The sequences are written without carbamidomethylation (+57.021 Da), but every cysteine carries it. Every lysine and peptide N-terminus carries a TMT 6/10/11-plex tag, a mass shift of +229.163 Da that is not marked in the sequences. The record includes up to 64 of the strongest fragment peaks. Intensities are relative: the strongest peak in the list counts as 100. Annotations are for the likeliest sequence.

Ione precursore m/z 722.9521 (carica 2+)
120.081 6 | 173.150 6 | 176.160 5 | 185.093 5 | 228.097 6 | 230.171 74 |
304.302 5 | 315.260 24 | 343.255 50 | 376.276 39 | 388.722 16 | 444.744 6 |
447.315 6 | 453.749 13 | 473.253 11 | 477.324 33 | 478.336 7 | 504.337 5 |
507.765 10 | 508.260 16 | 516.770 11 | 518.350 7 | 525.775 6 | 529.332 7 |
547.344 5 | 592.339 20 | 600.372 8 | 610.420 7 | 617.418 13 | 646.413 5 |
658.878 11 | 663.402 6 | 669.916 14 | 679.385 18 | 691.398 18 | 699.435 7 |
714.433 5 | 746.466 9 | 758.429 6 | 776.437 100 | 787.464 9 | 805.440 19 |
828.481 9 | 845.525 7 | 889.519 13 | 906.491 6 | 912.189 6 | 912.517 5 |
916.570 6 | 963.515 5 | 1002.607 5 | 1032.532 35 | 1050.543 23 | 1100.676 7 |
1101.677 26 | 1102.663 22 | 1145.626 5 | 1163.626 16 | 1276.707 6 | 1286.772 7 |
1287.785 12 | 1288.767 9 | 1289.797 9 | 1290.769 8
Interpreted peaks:
376.276 y1 +K
504.337 y2 +Q
617.418 y3 +L
746.466 y4 +E
845.525 y5 +V
916.570 y6 +A
1102.663 y7 +W
343.255 b1 +L
529.332 b2 +W
600.372 b3 +A
699.435 b4 +V
828.481 b5 +E
315.260 a1
714.433 parent-17^2
230.171 cleaved tag
Proposed peptide: LWAVELQK
Confidence: 99%
Also possible: none close
Monoisotopic mass: 1443.8855 Da; Precursor mass error: +2.8 ppm; Cleavages seen: 7 of 7; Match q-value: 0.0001; Residues the ladder does not order: none
Probably co-isolated: TFNVNTGSLLLPSDTK (3+), giving y2 477.324, y4 679.385, b4 691.398, y5 776.437, b5 805.440, y6 889.519, b6 906.491, b7 963.515, y7 1002.607, b8 1050.543, b9 1163.626, b10 1276.707

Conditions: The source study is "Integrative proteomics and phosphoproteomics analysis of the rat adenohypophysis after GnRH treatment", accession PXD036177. Biological source: Rattus norvegicus. Sample conditions: material: adenohypophysis; multiplexed conditions: negative control and GnRH (gonadorelin) treated. Proteolytic enzyme: trypsin. Which instrument and fragmentation? Q Exactive HF and HCD.